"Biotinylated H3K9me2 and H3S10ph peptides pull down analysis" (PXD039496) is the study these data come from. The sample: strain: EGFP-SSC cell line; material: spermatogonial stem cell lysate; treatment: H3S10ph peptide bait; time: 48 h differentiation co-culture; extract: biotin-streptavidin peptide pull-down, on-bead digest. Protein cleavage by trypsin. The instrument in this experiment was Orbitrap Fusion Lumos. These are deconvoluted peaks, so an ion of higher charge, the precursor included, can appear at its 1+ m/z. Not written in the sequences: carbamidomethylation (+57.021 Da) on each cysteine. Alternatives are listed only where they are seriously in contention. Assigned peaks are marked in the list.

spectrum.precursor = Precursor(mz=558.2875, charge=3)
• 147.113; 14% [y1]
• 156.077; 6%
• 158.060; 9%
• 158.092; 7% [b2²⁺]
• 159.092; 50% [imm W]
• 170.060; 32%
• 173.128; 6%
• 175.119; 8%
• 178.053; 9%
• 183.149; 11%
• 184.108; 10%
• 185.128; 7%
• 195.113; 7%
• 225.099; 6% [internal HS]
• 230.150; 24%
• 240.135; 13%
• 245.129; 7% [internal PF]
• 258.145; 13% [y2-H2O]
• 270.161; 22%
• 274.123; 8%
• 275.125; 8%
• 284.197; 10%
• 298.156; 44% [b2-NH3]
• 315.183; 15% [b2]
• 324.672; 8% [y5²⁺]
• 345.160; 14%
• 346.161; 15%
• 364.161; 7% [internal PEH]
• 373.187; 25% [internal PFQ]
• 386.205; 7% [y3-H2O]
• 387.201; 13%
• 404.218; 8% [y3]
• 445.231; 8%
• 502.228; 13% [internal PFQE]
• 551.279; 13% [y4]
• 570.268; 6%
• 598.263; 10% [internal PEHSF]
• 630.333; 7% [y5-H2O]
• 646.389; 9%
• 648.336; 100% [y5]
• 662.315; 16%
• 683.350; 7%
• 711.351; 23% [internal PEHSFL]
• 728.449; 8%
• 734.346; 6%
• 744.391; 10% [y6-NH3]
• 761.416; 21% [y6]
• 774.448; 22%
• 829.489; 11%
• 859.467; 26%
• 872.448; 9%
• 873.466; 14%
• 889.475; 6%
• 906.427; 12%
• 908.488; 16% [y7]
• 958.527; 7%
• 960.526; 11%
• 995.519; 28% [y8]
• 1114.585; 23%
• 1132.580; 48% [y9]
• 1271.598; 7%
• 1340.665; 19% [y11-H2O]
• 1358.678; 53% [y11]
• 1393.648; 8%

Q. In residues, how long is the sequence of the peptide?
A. Residues: 13.

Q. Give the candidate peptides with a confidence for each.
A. WKPEHSFLPFQEK
ID confidence: very strong

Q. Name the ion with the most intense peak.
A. The peak at m/z 648.336 is assigned to y5, which represents the last 5 residues (PFQEK), charge 1+.

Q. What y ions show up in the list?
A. y1, y3, y4, y5, y6, y7, y8, y9 and y11.

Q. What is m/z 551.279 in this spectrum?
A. The peak at m/z 551.279 is assigned to y4, which represents the last 4 residues (FQEK), charge 1+.

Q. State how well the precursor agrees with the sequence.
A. Expected m/z 558.2876; deviation -0.2 ppm.